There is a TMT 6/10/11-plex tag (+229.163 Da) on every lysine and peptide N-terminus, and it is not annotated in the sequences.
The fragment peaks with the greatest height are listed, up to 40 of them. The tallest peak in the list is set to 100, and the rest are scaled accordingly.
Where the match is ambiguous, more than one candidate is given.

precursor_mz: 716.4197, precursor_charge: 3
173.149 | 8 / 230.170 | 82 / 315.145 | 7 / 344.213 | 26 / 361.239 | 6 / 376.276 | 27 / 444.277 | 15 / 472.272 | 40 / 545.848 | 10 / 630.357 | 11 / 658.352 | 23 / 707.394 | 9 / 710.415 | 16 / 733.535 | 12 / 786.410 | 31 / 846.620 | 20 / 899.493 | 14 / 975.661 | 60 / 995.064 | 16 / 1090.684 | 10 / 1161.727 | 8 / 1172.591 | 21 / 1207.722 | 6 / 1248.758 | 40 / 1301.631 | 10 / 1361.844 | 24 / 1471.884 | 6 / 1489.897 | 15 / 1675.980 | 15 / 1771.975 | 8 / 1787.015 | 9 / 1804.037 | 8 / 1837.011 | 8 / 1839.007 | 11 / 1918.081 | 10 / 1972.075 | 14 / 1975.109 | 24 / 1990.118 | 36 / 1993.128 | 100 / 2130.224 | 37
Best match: NQWQLSADELKK (prob. 99%)
Error: +0.8 ppm | Share of listed intensity explained: 66% | Cleavages seen: 11 of 11 | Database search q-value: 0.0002 | Observed mass: 2146.237 Da
Fragment matches: 230.170 -> whole tag, 315.145 -> internal-QW, 344.213 -> b1, 376.276 -> y1, 444.277 -> a2, 472.272 -> b2, 545.848 -> y5^2, 630.357 -> a3, 658.352 -> b3, 710.415 -> p-H2O^3, 733.535 -> y2, 786.410 -> b4, 846.620 -> y3, 899.493 -> b5, 975.661 -> y4, 1090.684 -> y5, 1161.727 -> y6, 1172.591 -> b8, 1248.758 -> y7, 1301.631 -> b9, 1361.844 -> y8, 1471.884 -> y9-H2O, 1489.897 -> y9, 1675.980 -> y10, 1771.975 -> b11, 1787.015 -> y11-NH3, 1804.037 -> y11

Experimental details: The sample material stems from Canis lupus familiaris. Digestion protease: trypsin. What were the spectra measured on? Orbitrap Fusion Lumos.